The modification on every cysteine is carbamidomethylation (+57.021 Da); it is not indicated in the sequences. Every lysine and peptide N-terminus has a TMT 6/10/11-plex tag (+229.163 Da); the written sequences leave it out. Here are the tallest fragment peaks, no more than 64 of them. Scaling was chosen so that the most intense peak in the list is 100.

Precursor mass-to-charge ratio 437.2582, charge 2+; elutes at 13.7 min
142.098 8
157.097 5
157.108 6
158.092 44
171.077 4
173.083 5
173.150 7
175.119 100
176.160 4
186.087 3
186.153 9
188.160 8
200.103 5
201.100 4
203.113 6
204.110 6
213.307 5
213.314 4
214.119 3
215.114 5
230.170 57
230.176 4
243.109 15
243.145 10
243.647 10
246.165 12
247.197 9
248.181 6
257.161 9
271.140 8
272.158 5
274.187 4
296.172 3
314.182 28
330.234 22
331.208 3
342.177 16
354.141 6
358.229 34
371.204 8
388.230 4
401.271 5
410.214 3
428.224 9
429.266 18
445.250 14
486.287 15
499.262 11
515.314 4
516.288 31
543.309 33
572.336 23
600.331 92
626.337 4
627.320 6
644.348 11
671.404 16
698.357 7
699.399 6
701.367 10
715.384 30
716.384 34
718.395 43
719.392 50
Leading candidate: QAGGGVR, 99%
Modifications: only the fixed ones; Calculated mass: 872.5031 Da; Share of listed intensity explained: 64%; Backbone bonds with an ion: 6 of 6; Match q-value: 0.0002; Species: Mus musculus; Measured neutral mass: 872.502 Da
Ions assigned: internal GV (157.10), y1-18 (157.11), y1-17 (158.09), y1 (175.12), internal AGG (186.09), internal GGV (214.12), tag ion (230.17), internal AGGG (243.11), y2-17 (257.16), internal GGGV (271.14), y2 (274.19), y3-17 (314.18), a1 (330.23), y3 (331.21), b1 (358.23), y4-17 (371.20), y4 (388.23), a2 (401.27), y5-17 (428.22), b2 (429.27), y5 (445.25), b3 (486.29), y6-17 (499.26), a4 (515.31), y6 (516.29), b4 (543.31), a5 (572.34), b5 (600.33), a6 (671.40), b6 (699.40)

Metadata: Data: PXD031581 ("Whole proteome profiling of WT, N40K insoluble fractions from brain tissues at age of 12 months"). This one is from Mus musculus. Sample conditions: run type: fraction series; material: hippocampus; time: 12 months of age; extract: RIPA-insoluble fraction (8 M urea, 2% SDS); tmt mix: wild type and N40K transgenic; fraction: 25. Proteolysis was carried out with trypsin. Note that the data were acquired on Q Exactive HF with HCD fragmentation.